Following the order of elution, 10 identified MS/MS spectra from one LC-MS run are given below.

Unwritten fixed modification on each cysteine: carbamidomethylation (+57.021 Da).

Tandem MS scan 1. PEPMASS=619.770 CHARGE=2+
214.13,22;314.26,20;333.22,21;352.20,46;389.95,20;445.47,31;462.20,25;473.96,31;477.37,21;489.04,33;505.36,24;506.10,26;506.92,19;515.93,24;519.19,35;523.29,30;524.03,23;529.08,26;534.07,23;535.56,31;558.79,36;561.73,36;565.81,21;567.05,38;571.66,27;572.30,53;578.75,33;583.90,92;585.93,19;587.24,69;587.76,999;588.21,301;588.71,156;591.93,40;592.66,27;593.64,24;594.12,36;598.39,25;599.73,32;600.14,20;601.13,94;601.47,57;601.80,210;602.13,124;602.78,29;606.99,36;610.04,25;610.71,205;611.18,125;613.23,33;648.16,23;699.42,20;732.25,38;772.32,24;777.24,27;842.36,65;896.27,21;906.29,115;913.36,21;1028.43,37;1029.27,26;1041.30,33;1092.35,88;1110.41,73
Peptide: RGEM(+15.99)TGEEGEK
Assignment confidence: probable, 90%
Formula: C47H79N15O22S
Calculated monoisotopic mass: 1237.5245 Da
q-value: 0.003
Protein match: Sodium/potassium/calcium exchanger 1 (Slc24a1, Q91WD8)
Observed mass: 1237.525 Da
Assignments:
214.13,22 b2;314.26,20 ?;333.22,21 y3;352.20,46 ?;389.95,20 ?;445.47,31 ?;462.20,25 ?;473.96,31 ?;477.37,21 ?;489.04,33 ?;505.36,24 ?;506.10,26 ?;506.92,19 ?;515.93,24 ?;519.19,35 ?;523.29,30 ?;524.03,23 ?;529.08,26 ?;534.07,23 ?;535.56,31 ?;558.79,36 ?;561.73,36 ?;565.81,21 ?;567.05,38 ?;571.66,27 ?;572.30,53 ?;578.75,33 ?;583.90,92 ?;585.93,19 ?;587.24,69 ?;587.76,999 ?;588.21,301 ?;588.71,156 ?;591.93,40 ?;592.66,27 ?;593.64,24 ?;594.12,36 ?;598.39,25 ?;599.73,32 ?;600.14,20 ?;601.13,94 ?;601.47,57 ?;601.80,210 ?;602.13,124 ?;602.78,29 ?;606.99,36 ?;610.04,25 ?;610.71,205 p-H2O++;611.18,125 ?;613.23,33 ?;648.16,23 ?;699.42,20 ?;732.25,38 y7-NH3;772.32,24 ?;777.24,27 b7;842.36,65 ?;896.27,21 y8;906.29,115 b8;913.36,21 ?;1028.43,37 ?;1029.27,26 ?;1041.30,33 ?;1092.35,88 b10;1110.41,73 ?

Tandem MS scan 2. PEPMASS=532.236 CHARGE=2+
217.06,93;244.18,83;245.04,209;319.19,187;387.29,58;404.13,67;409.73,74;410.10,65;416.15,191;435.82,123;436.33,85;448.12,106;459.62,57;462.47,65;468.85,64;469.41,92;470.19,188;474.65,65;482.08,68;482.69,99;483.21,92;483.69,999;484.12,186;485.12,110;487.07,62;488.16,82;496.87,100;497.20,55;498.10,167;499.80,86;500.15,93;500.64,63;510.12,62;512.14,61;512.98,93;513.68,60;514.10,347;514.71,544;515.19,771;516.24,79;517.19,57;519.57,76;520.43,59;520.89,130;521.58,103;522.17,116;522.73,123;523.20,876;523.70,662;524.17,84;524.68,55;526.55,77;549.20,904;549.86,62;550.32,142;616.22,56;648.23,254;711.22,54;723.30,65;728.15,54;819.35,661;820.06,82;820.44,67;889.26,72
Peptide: DEGNVTEGSR
Assignment confidence: confident, 99%
Formula: C40H66N14O20
Calculated monoisotopic mass: 1062.4578 Da
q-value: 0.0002
Protein match: Lengsin (Lgsn, Q8CIX8)
Observed mass: 1062.457 Da
Assignments:
217.06,93 a2;244.18,83 y2-H2O;245.04,209 b2;319.19,187 y3;387.29,58 ?;404.13,67 ?;409.73,74 ?;410.10,65 ?;416.15,191 b4;435.82,123 ?;436.33,85 ?;448.12,106 y4;459.62,57 ?;462.47,65 ?;468.85,64 ?;469.41,92 ?;470.19,188 ?;474.65,65 y9++;482.08,68 ?;482.69,99 ?;483.21,92 ?;483.69,999 ?;484.12,186 ?;485.12,110 ?;487.07,62 ?;488.16,82 ?;496.87,100 ?;497.20,55 b5-H2O;498.10,167 b5-NH3;499.80,86 ?;500.15,93 ?;500.64,63 ?;510.12,62 ?;512.14,61 ?;512.98,93 ?;513.68,60 ?;514.10,347 ?;514.71,544 ?;515.19,771 b5;516.24,79 b5 isotope;517.19,57 ?;519.57,76 ?;520.43,59 ?;520.89,130 ?;521.58,103 ?;522.17,116 ?;522.73,123 ?;523.20,876 p-H2O++;523.70,662 ?;524.17,84 ?;524.68,55 ?;526.55,77 ?;549.20,904 y5;549.86,62 ?;550.32,142 ?;616.22,56 b6;648.23,254 y6;711.22,54 ?;723.30,65 ?;728.15,54 b7-NH3;819.35,661 y8;820.06,82 ?;820.44,67 ?;889.26,72 b9

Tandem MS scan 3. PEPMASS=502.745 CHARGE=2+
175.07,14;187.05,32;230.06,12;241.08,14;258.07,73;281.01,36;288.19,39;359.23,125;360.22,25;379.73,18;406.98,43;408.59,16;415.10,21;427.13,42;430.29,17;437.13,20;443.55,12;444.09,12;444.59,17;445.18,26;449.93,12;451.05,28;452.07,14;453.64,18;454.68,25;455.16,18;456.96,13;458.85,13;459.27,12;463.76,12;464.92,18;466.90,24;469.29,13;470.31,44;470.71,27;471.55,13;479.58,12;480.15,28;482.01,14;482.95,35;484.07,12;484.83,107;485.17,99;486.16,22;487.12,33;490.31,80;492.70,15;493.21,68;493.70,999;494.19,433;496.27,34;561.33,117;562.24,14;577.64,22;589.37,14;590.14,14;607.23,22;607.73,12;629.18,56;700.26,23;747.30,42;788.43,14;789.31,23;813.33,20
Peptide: QEGEAMALR
Assignment confidence: confident, 99%
Formula: C40H69N13O15S
Calculated monoisotopic mass: 1003.4757 Da
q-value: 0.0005
Protein match: Rootletin (Crocc, Q8CJ40)
Observed mass: 1003.475 Da
Assignments:
175.07,14 ?;187.05,32 ?;230.06,12 ?;241.08,14 ?;258.07,73 b2;281.01,36 ?;288.19,39 y2;359.23,125 y3;360.22,25 y3 isotope;379.73,18 ?;406.98,43 ?;408.59,16 ?;415.10,21 ?;427.13,42 b4-NH3;430.29,17 ?;437.13,20 ?;443.55,12 ?;444.09,12 ?;444.59,17 ?;445.18,26 ?;449.93,12 ?;451.05,28 ?;452.07,14 ?;453.64,18 ?;454.68,25 ?;455.16,18 ?;456.96,13 ?;458.85,13 ?;459.27,12 ?;463.76,12 ?;464.92,18 ?;466.90,24 ?;469.29,13 ?;470.31,44 ?;470.71,27 ?;471.55,13 ?;479.58,12 ?;480.15,28 ?;482.01,14 ?;482.95,35 ?;484.07,12 ?;484.83,107 ?;485.17,99 ?;486.16,22 ?;487.12,33 ?;490.31,80 y4;492.70,15 ?;493.21,68 ?;493.70,999 p-H2O++;494.19,433 ?;496.27,34 ?;561.33,117 y5;562.24,14 y5 isotope;577.64,22 ?;589.37,14 ?;590.14,14 ?;607.23,22 ?;607.73,12 ?;629.18,56 b6-NH3;700.26,23 b7-NH3;747.30,42 y7;788.43,14 ?;789.31,23 ?;813.33,20 ?

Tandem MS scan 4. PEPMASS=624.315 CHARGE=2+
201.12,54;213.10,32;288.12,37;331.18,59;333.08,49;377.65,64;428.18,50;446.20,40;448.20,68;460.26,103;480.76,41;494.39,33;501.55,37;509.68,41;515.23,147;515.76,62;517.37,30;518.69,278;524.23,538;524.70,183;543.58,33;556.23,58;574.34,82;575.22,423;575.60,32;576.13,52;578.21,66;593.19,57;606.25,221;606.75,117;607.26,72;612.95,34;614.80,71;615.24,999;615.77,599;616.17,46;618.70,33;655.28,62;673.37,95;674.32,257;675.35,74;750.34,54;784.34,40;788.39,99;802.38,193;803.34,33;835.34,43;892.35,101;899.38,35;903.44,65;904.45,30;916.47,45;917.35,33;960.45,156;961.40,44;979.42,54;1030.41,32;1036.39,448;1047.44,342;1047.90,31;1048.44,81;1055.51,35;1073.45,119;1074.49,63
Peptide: DSQDEVKSLAR
Assignment confidence: confident, 98%
Formula: C50H86N16O21
Calculated monoisotopic mass: 1246.6153 Da
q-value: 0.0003
Protein match: Microtubule-associated serine/threonine-protein kinase 4 (Mast4, Q811L6)
Observed mass: 1246.615 Da
Assignments:
201.12,54 ?;213.10,32 ?;288.12,37 ?;331.18,59 b3;333.08,49 ?;377.65,64 ?;428.18,50 ?;446.20,40 ?;448.20,68 ?;460.26,103 ?;480.76,41 ?;494.39,33 ?;501.55,37 ?;509.68,41 ?;515.23,147 ?;515.76,62 ?;517.37,30 ?;518.69,278 ?;524.23,538 ?;524.70,183 ?;543.58,33 ?;556.23,58 ?;574.34,82 y5;575.22,423 b5;575.60,32 ?;576.13,52 ?;578.21,66 ?;593.19,57 ?;606.25,221 ?;606.75,117 ?;607.26,72 ?;612.95,34 ?;614.80,71 ?;615.24,999 p-H2O++;615.77,599 ?;616.17,46 ?;618.70,33 ?;655.28,62 ?;673.37,95 y6;674.32,257 b6;675.35,74 b6 isotope;750.34,54 ?;784.34,40 b7-H2O;788.39,99 ?;802.38,193 b7 or y7;803.34,33 ?;835.34,43 ?;892.35,101 ?;899.38,35 y8-H2O;903.44,65 ?;904.45,30 ?;916.47,45 ?;917.35,33 ?;960.45,156 ?;961.40,44 ?;979.42,54 ?;1030.41,32 ?;1036.39,448 ?;1047.44,342 ?;1047.90,31 ?;1048.44,81 ?;1055.51,35 b10-H2O;1073.45,119 b10;1074.49,63 b10 isotope

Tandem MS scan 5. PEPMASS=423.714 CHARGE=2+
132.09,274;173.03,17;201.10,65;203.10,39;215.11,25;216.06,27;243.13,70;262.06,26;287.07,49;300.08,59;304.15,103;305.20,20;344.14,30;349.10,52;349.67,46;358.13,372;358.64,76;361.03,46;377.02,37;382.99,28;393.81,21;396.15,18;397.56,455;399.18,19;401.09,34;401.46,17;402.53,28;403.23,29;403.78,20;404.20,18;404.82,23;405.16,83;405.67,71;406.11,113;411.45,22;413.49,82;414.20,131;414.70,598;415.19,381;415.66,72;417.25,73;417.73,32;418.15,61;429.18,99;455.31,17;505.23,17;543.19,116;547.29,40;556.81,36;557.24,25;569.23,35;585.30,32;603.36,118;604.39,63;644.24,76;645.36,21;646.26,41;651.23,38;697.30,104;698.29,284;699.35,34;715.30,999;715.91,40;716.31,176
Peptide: AEVENTAL
Assignment confidence: confident, 99%
Formula: C35H59N9O15
Calculated monoisotopic mass: 845.4131 Da
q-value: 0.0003
Protein match: Retinaldehyde-binding protein 1 (Rlbp1, Q9Z275)
Observed mass: 845.413 Da
Assignments:
132.09,274 y1;173.03,17 a2;201.10,65 b2;203.10,39 y2;215.11,25 ?;216.06,27 ?;243.13,70 ?;262.06,26 ?;287.07,49 ?;300.08,59 b3;304.15,103 y3;305.20,20 ?;344.14,30 ?;349.10,52 ?;349.67,46 ?;358.13,372 ?;358.64,76 ?;361.03,46 ?;377.02,37 ?;382.99,28 ?;393.81,21 ?;396.15,18 ?;397.56,455 ?;399.18,19 ?;401.09,34 ?;401.46,17 ?;402.53,28 ?;403.23,29 ?;403.78,20 ?;404.20,18 ?;404.82,23 ?;405.16,83 ?;405.67,71 ?;406.11,113 ?;411.45,22 ?;413.49,82 ?;414.20,131 ?;414.70,598 p-H2O++;415.19,381 ?;415.66,72 ?;417.25,73 ?;417.73,32 ?;418.15,61 ?;429.18,99 b4;455.31,17 ?;505.23,17 ?;543.19,116 b5;547.29,40 y5;556.81,36 ?;557.24,25 ?;569.23,35 ?;585.30,32 ?;603.36,118 ?;604.39,63 ?;644.24,76 b6;645.36,21 b6 isotope;646.26,41 y6;651.23,38 ?;697.30,104 b7-H2O;698.29,284 b7-NH3;699.35,34 b7-NH3 isotope;715.30,999 b7;715.91,40 ?;716.31,176 ?

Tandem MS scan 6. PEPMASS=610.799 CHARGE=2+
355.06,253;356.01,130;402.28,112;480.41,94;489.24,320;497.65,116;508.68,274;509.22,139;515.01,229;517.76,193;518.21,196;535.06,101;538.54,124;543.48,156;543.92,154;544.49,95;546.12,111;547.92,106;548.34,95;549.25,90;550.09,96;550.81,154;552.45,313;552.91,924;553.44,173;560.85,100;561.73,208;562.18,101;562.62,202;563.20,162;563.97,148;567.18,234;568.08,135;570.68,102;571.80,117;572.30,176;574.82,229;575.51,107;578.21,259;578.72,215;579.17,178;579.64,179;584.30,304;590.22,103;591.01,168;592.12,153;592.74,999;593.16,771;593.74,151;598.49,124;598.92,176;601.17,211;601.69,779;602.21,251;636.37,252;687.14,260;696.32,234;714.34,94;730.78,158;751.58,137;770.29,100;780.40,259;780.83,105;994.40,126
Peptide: EPEQTFSLNR
Assignment confidence: probable, 90%
Formula: C52H81N15O19
Calculated monoisotopic mass: 1219.5833 Da
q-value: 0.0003
Protein match: PITH domain-containing protein 1 (Pithd1, Q8BWR2)
Observed mass: 1219.583 Da
Assignments:
355.06,253 ?;356.01,130 ?;402.28,112 y3;480.41,94 ?;489.24,320 y4;497.65,116 ?;508.68,274 ?;509.22,139 ?;515.01,229 ?;517.76,193 ?;518.21,196 ?;535.06,101 ?;538.54,124 ?;543.48,156 ?;543.92,154 ?;544.49,95 ?;546.12,111 ?;547.92,106 ?;548.34,95 ?;549.25,90 ?;550.09,96 ?;550.81,154 ?;552.45,313 ?;552.91,924 ?;553.44,173 ?;560.85,100 ?;561.73,208 ?;562.18,101 ?;562.62,202 ?;563.20,162 ?;563.97,148 ?;567.18,234 b5-H2O;568.08,135 ?;570.68,102 ?;571.80,117 ?;572.30,176 ?;574.82,229 ?;575.51,107 ?;578.21,259 ?;578.72,215 ?;579.17,178 ?;579.64,179 ?;584.30,304 ?;590.22,103 ?;591.01,168 ?;592.12,153 ?;592.74,999 ?;593.16,771 ?;593.74,151 ?;598.49,124 ?;598.92,176 ?;601.17,211 ?;601.69,779 p-H2O++;602.21,251 ?;636.37,252 y5;687.14,260 ?;696.32,234 ?;714.34,94 b6-H2O;730.78,158 ?;751.58,137 ?;770.29,100 ?;780.40,259 ?;780.83,105 ?;994.40,126 y8

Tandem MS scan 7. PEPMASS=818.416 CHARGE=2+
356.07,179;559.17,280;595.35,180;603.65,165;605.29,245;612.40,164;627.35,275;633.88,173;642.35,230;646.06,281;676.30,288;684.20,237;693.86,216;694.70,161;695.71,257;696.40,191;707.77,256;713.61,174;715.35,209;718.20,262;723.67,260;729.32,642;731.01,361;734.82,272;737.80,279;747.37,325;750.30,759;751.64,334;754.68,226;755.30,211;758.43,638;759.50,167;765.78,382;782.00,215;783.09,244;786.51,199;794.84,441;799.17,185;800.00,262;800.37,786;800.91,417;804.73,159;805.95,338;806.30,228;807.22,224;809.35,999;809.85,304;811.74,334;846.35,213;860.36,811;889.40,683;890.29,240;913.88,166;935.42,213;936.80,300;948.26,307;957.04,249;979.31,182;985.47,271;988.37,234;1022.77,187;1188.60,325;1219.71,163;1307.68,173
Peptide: (+42.01)-SSTVAASTMPVSVAASK
Assignment confidence: probable, 90%
Formula: C68H118N18O26S
Calculated monoisotopic mass: 1634.8185 Da
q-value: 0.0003
Protein match: Photoreceptor-specific nuclear receptor (Nr2e3, Q9QXZ7)
Observed mass: 1634.817 Da
Assignments:
356.07,179 ?;559.17,280 b6;595.35,180 ?;603.65,165 ?;605.29,245 ?;612.40,164 ?;627.35,275 ?;633.88,173 ?;642.35,230 ?;646.06,281 b7;676.30,288 ?;684.20,237 ?;693.86,216 ?;694.70,161 ?;695.71,257 ?;696.40,191 ?;707.77,256 ?;713.61,174 ?;715.35,209 ?;718.20,262 ?;723.67,260 ?;729.32,642 b8-H2O;731.01,361 ?;734.82,272 ?;737.80,279 ?;747.37,325 b8;750.30,759 ?;751.64,334 ?;754.68,226 ?;755.30,211 ?;758.43,638 y8;759.50,167 y8 isotope;765.78,382 ?;782.00,215 ?;783.09,244 ?;786.51,199 ?;794.84,441 ?;799.17,185 ?;800.00,262 ?;800.37,786 ?;800.91,417 ?;804.73,159 ?;805.95,338 ?;806.30,228 ?;807.22,224 ?;809.35,999 p-H2O++;809.85,304 ?;811.74,334 ?;846.35,213 ?;860.36,811 b9-H2O;889.40,683 y9;890.29,240 y9 isotope;913.88,166 ?;935.42,213 ?;936.80,300 ?;948.26,307 ?;957.04,249 ?;979.31,182 ?;985.47,271 ?;988.37,234 ?;1022.77,187 ?;1188.60,325 ?;1219.71,163 y13;1307.68,173 ?

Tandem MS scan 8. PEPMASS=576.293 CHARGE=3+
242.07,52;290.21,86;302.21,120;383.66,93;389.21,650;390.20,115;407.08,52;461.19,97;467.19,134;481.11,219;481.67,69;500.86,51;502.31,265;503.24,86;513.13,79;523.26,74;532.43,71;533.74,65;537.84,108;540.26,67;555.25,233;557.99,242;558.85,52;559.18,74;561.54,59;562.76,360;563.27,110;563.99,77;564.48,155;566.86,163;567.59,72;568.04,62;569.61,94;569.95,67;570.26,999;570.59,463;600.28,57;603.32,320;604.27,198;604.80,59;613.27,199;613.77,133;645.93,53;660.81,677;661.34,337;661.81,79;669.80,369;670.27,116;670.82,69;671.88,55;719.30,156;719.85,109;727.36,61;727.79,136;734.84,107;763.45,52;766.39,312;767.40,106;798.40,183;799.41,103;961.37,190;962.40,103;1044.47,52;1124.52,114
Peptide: LQEALQDYYTLVDR
Assignment confidence: confident, 99%
Formula: C77H119N19O26
Calculated monoisotopic mass: 1725.8574 Da
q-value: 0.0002
Observed mass: 1725.857 Da
Assignments:
242.07,52 b2;290.21,86 y2;302.21,120 y5++;383.66,93 y6++;389.21,650 y3;390.20,115 y3 isotope;407.08,52 ?;461.19,97 ?;467.19,134 ?;481.11,219 b8++;481.67,69 ?;500.86,51 ?;502.31,265 y4;503.24,86 y4 isotope;513.13,79 ?;523.26,74 ?;532.43,71 ?;533.74,65 ?;537.84,108 ?;540.26,67 ?;555.25,233 b5;557.99,242 ?;558.85,52 ?;559.18,74 ?;561.54,59 ?;562.76,360 b9++;563.27,110 ?;563.99,77 ?;564.48,155 ?;566.86,163 ?;567.59,72 ?;568.04,62 ?;569.61,94 ?;569.95,67 ?;570.26,999 p-H2O+++;570.59,463 ?;600.28,57 ?;603.32,320 y5;604.27,198 ?;604.80,59 ?;613.27,199 b10++;613.77,133 ?;645.93,53 ?;660.81,677 b11-H2O++;661.34,337 ?;661.81,79 ?;669.80,369 b11++;670.27,116 ?;670.82,69 ?;671.88,55 ?;719.30,156 b12++;719.85,109 ?;727.36,61 ?;727.79,136 ?;734.84,107 y12-NH3++ or y12-H2O++;763.45,52 ?;766.39,312 y6;767.40,106 y6 isotope;798.40,183 b7;799.41,103 b7 isotope;961.37,190 b8;962.40,103 b8 isotope;1044.47,52 y8;1124.52,114 b9

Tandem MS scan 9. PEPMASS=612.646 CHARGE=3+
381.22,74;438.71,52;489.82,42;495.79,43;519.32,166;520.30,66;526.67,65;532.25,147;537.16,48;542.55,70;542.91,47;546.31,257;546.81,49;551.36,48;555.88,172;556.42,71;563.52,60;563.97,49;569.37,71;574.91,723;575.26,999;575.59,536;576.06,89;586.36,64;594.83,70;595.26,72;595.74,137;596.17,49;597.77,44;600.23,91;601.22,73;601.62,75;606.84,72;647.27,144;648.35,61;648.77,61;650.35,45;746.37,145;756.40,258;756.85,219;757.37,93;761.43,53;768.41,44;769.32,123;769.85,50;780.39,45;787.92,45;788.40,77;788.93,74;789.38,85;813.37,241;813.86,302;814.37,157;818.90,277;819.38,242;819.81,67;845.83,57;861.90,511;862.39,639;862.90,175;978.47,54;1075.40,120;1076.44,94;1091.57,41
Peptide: EALM(+15.99)AQISTNIEQLMK
Assignment confidence: probable, 90%
Formula: C77H134N20O27S2
Calculated monoisotopic mass: 1834.9169 Da
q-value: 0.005
Protein match: IQ calmodulin-binding motif-containing protein 1 (Iqcb1, Q8BP00)
Observed mass: 1834.916 Da
Assignments:
381.22,74 ?;438.71,52 ?;489.82,42 ?;495.79,43 ?;519.32,166 y4;520.30,66 y4 isotope;526.67,65 ?;532.25,147 b5 or y9++;537.16,48 ?;542.55,70 ?;542.91,47 ?;546.31,257 ?;546.81,49 ?;551.36,48 ?;555.88,172 ?;556.42,71 ?;563.52,60 ?;563.97,49 ?;569.37,71 ?;574.91,723 ?;575.26,999 ?;575.59,536 ?;576.06,89 ?;586.36,64 ?;594.83,70 b11++;595.26,72 ?;595.74,137 ?;596.17,49 ?;597.77,44 ?;600.23,91 ?;601.22,73 ?;601.62,75 ?;606.84,72 ?;647.27,144 ?;648.35,61 ?;648.77,61 ?;650.35,45 ?;746.37,145 ?;756.40,258 b7-NH3;756.85,219 ?;757.37,93 ?;761.43,53 y6;768.41,44 ?;769.32,123 ?;769.85,50 ?;780.39,45 ?;787.92,45 ?;788.40,77 ?;788.93,74 ?;789.38,85 ?;813.37,241 ?;813.86,302 ?;814.37,157 ?;818.90,277 y14++;819.38,242 ?;819.81,67 ?;845.83,57 ?;861.90,511 ?;862.39,639 ?;862.90,175 ?;978.47,54 ?;1075.40,120 b10;1076.44,94 b10 isotope;1091.57,41 ?

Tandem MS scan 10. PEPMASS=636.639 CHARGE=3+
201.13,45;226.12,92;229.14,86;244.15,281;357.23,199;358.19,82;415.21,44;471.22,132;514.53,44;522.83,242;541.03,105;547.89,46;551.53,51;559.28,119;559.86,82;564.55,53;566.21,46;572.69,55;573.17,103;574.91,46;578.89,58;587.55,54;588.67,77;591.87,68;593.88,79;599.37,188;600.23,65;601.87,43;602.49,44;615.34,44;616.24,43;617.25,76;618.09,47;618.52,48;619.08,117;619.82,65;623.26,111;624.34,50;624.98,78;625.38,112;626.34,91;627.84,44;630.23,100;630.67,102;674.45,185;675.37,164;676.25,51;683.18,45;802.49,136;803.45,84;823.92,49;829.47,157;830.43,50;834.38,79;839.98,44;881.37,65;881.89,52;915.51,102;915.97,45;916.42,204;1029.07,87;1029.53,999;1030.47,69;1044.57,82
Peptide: MFAIYDGFEGFANGQIK
Assignment confidence: probable, 90%
Formula: C89H126N20O25S
Calculated monoisotopic mass: 1906.8924 Da
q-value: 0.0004
Protein match: ATP-dependent 6-phosphofructokinase, platelet type (Pfkp, Q9WUA3)
Observed mass: 1906.895 Da
Assignments:
201.13,45 ?;226.12,92 ?;229.14,86 ?;244.15,281 ?;357.23,199 ?;358.19,82 ?;415.21,44 ?;471.22,132 ?;514.53,44 ?;522.83,242 ?;541.03,105 ?;547.89,46 ?;551.53,51 ?;559.28,119 y5;559.86,82 ?;564.55,53 ?;566.21,46 b10++;572.69,55 ?;573.17,103 ?;574.91,46 ?;578.89,58 ?;587.55,54 ?;588.67,77 ?;591.87,68 ?;593.88,79 ?;599.37,188 ?;600.23,65 ?;601.87,43 ?;602.49,44 ?;615.34,44 ?;616.24,43 ?;617.25,76 ?;618.09,47 ?;618.52,48 ?;619.08,117 ?;619.82,65 ?;623.26,111 ?;624.34,50 ?;624.98,78 ?;625.38,112 ?;626.34,91 ?;627.84,44 ?;630.23,100 y6;630.67,102 ?;674.45,185 ?;675.37,164 ?;676.25,51 ?;683.18,45 ?;802.49,136 ?;803.45,84 ?;823.92,49 ?;829.47,157 ?;830.43,50 ?;834.38,79 y8;839.98,44 ?;881.37,65 b16++;881.89,52 ?;915.51,102 ?;915.97,45 ?;916.42,204 ?;1029.07,87 ?;1029.53,999 ?;1030.47,69 ?;1044.57,82 ?

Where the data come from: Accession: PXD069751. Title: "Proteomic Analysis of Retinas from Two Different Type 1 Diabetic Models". organism=Mus musculus. Recorded for this sample: material: retina. The protein sample was treated with trypsin for digestion. Peptides were fragmented with CID and the spectra were recorded on Orbitrap Eclipse. MS2 resolution: low (0.5 m/z tolerance).